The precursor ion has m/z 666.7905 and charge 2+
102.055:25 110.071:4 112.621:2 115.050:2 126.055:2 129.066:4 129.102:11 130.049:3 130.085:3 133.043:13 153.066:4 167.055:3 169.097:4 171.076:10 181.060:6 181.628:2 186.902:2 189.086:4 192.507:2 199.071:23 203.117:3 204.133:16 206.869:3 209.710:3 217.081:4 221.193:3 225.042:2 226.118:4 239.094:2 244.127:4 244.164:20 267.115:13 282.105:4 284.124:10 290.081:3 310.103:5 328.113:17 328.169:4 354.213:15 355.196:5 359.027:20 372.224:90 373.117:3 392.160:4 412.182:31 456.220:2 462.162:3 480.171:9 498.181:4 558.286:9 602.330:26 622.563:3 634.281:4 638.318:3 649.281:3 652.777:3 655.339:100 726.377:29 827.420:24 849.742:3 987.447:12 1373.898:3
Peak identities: y2 +PK (244.164), y3 +Q (372.224), y5 +GE (558.286), y6 +P (655.339), y6++ (328.169), y7 +A (726.377), y8 +T (827.420), y9 +C(+57.02) (987.447), b2 +ES (217.081), y1-H2O (129.102), y1-NH3 (130.085), y3-H2O (354.213), y3-NH3 (355.196), y6-NH3 (638.318), b2-H2O (199.071), b3-H2O (328.113), a1 (102.055), a2 (189.086), AP internal (169.097), QP internal (226.118), PGE internal (284.124), EC(+57.02) internal (290.081), PGEQ internal (412.182), EC(+57.02)TA internal (462.162), Imm-C(cam) (133.043)
Assignment: ESEC(+57.02)TAPGEQPK (99%)
Modified residues: carbamidomethylation on C4
Calculated monoisotopic mass: 1331.5663 Da
Mass error: +0.1 ppm
Share of listed intensity explained: 71%
Source protein: Bicarbonate transporter-like transmembrane domain-containing protein (MEDL_56138, A0A8S3UN20)
Residues: 307-318

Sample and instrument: The specimen is from Mytilus edulis. Sample details: material: digestive gland mitochondria; extract: phosphoprotein enrichment; treatment: normoxic control. Enzyme used for proteolysis: trypsin. The data come from Q Exactive.